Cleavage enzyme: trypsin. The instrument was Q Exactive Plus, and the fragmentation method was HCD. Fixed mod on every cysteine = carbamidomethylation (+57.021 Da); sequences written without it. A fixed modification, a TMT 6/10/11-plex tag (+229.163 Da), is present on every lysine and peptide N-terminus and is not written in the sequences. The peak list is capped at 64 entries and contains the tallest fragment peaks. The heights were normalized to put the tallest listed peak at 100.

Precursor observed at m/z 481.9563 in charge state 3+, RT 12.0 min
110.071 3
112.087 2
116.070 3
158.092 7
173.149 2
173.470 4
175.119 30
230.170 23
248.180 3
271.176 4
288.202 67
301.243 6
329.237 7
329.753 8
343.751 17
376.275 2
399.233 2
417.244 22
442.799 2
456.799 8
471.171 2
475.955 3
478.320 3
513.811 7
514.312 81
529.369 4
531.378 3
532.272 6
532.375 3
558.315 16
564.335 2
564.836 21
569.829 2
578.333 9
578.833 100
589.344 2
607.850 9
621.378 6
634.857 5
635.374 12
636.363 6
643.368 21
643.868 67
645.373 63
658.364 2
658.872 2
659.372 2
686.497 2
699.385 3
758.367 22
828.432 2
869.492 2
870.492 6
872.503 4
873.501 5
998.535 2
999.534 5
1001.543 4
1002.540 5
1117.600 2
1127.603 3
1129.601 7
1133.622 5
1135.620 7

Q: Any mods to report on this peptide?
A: The answer is no.

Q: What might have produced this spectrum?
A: VKPEDEIR (prob. 0.99)

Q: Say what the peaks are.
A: 112.09 is imm(R-NH3) | 158.09 is y1-NH3 | 175.12 is y1 | 230.17 is tag ion | 271.18 is y2-NH3 | 288.20 is y2 | 301.24 is a1 | 329.24 is b1 | 343.75 is b2++ | 399.23 is y3-H2O | 417.24 is y3 | 456.80 is b4++ | 471.17 is internal PEDE | 475.96 is parent-H2O+++ | 514.31 is b5++ | 532.27 is y4 | 558.32 is y7++ | 569.83 is b6-H2O++ | 578.83 is b6++ | 635.37 is b7++ | 686.50 is b2 | 699.39 is internal KPED | 758.37 is y6